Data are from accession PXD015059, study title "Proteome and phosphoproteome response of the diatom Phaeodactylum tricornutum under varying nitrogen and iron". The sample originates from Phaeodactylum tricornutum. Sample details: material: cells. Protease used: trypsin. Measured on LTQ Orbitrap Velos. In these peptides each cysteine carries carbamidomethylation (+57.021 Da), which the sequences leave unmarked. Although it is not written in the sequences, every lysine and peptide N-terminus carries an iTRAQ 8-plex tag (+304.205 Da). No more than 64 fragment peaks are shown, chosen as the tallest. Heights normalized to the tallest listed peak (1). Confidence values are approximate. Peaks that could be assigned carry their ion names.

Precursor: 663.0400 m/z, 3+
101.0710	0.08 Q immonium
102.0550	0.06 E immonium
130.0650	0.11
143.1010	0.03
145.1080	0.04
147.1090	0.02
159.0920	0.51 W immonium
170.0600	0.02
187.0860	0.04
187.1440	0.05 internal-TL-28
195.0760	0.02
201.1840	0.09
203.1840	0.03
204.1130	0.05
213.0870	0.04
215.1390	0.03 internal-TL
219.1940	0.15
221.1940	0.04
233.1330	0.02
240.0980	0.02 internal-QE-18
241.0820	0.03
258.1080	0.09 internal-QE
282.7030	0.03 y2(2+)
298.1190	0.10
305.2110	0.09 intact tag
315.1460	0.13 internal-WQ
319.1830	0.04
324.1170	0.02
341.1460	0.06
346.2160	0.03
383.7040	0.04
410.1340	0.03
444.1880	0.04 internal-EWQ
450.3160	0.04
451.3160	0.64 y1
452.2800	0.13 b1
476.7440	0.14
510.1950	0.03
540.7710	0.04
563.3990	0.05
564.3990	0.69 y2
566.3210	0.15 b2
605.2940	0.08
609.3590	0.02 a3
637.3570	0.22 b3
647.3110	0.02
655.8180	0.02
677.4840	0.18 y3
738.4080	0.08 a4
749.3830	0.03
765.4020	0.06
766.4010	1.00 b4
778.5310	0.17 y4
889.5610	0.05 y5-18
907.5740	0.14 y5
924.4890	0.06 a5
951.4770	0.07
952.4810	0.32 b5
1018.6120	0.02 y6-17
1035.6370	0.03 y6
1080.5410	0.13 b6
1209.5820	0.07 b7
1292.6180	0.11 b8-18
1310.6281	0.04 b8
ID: FNAEWQETLLK
Chance of being right: 99%
Theoretical neutral mass: 1986.1036 Da | Bond coverage: 10 of 10 | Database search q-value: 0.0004 | Taxon: Phaeodactylum tricornutum | Order not shown by the fragments: none